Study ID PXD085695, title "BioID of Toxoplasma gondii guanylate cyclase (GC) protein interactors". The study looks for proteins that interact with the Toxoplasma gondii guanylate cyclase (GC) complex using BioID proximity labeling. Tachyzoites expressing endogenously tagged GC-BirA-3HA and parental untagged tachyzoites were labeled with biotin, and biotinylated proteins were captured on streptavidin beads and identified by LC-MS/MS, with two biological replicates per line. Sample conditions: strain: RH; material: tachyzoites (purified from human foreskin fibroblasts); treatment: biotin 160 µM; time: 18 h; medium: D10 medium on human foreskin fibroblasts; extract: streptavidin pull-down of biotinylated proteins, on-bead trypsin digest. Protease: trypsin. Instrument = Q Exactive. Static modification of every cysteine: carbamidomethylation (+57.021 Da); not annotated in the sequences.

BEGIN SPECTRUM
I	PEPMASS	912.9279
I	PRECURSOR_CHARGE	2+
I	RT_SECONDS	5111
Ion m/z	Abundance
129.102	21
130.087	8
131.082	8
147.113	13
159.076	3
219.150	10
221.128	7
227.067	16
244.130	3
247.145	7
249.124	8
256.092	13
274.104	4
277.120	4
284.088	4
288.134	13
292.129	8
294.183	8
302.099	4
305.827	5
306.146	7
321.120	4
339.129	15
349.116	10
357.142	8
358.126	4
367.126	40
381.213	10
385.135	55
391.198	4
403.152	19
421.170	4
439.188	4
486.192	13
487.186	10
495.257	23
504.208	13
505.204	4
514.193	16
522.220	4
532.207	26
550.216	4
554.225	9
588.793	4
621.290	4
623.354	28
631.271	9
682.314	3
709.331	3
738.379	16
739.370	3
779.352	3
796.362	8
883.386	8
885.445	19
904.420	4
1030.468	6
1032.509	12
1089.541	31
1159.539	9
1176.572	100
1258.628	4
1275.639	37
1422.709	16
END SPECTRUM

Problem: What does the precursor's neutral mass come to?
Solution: It comes to 1823.841 Da, via (m/z − 1.00728) × 2.

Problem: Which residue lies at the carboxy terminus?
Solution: It is lysine (K).

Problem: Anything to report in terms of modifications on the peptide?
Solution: The answer is no.

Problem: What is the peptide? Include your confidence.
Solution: EDGTFVSGFFDKNSFK - 0.99

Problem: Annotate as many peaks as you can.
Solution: y1 +K = 147.113, y2 +F = 294.183, y3 +S = 381.213, y4 +N = 495.257, y5 +K = 623.354, y6 +D = 738.379, y7 +F = 885.445, y8 +F = 1032.509, y9 +G = 1089.541, y10 +S = 1176.572, y10++ = 588.793, y11 +V = 1275.639, y12 +F = 1422.709, b3 +EDG = 302.099, b5 +TF = 550.216, y1-H2O = 129.102, y1-NH3 = 130.087, y10-NH3 = 1159.539, b2-H2O = 227.067, b3-H2O = 284.088, b4-H2O = 385.135, b5-H2O = 532.207, b6-H2O = 631.271, a3 = 274.104, a5 = 522.220, precursor-NH3++ = 904.420, GT-CO internal = 131.082, GT internal = 159.076, FV-CO internal = 219.150, TF-CO internal = 221.128, DK internal = 244.130, FV internal = 247.145, TF internal = 249.124, GTF-H2O internal = 288.134, SGF internal = 292.129, GTF internal = 306.146, FDK internal = 391.198, DGTF internal = 421.170

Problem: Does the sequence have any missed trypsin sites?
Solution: 1 missed, following K12.

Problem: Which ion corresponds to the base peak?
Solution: Peak m/z 1176.572 -> y10: the last 10 residues (SGFFDKNSFK), charge 1+.